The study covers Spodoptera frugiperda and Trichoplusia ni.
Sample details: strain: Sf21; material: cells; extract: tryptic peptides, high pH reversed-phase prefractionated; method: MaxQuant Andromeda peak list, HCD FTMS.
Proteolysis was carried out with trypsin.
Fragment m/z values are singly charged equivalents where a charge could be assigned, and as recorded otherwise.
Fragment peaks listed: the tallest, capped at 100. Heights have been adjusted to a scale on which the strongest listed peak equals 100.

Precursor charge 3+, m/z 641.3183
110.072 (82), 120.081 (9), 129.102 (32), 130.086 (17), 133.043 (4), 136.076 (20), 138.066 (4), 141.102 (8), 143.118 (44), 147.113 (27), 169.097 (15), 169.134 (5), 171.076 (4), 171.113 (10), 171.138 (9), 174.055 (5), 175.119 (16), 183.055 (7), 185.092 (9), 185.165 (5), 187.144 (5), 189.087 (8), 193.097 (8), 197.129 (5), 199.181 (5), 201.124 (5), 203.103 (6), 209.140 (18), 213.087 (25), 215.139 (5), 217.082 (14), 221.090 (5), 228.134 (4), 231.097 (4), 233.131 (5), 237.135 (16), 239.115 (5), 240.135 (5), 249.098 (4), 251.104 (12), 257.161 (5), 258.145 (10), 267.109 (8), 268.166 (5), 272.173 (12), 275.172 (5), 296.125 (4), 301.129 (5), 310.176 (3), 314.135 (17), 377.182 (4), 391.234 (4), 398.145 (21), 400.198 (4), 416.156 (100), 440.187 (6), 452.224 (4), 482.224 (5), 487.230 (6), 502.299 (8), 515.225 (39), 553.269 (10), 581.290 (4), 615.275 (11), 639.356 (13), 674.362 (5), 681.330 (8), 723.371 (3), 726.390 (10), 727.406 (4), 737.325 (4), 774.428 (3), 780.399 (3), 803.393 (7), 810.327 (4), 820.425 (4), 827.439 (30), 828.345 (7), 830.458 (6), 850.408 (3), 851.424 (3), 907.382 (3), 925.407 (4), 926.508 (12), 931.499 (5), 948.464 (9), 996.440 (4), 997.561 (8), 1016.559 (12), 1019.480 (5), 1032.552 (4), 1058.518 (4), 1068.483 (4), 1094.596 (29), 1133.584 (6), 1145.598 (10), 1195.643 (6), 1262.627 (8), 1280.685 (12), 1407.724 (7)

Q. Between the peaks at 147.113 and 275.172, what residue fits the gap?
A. The observed gap, 128.059, agrees with the residue mass of glutamine (Q), 128.059.

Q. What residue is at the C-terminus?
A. It is lysine (K).

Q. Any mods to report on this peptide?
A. Modifications to report: none.

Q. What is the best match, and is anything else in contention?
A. DYHVPDTPAVTSHNLQK [0.99]

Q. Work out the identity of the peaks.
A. 110.072 Imm-H, 129.102 y1-H2O, 130.086 y1-NH3, 136.076 Imm-Y, 141.102 internal PA-CO, 143.118 internal AV-CO, 147.113 y1, 169.097 internal PA, 169.134 internal VP-CO, 171.076 internal TS-H2O, 171.113 internal AV, 185.092 internal PD-CO, 189.087 internal TS, 197.129 internal VP, 201.124 internal VT, 209.140 internal HV-CO, 213.087 internal PD, 217.082 internal DT, 228.134 internal NL, 237.135 internal HV, 251.104 a2, 257.161 y2-H2O, 258.145 y2-NH3, 268.166 internal PAV, 275.172 y2, 296.125 internal PDT-H2O, 301.129 internal YH, 314.135 internal PDT, 398.145 b3-H2O, 400.198 internal YHV, 416.156 b3, 440.187 internal TSHN, 452.224 internal SHNL, 482.224 internal PDTPA, 487.230 a4, 502.299 y4, 515.225 b4, 581.290 internal PDTPAV, 639.356 y5, 726.390 y6, 827.439 y7, 828.345 b7, 925.407 b8, 926.508 y8, 996.440 b9, 1094.596 y10, 1195.643 y11, 1407.724 y13

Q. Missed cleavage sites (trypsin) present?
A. No missed cleavages.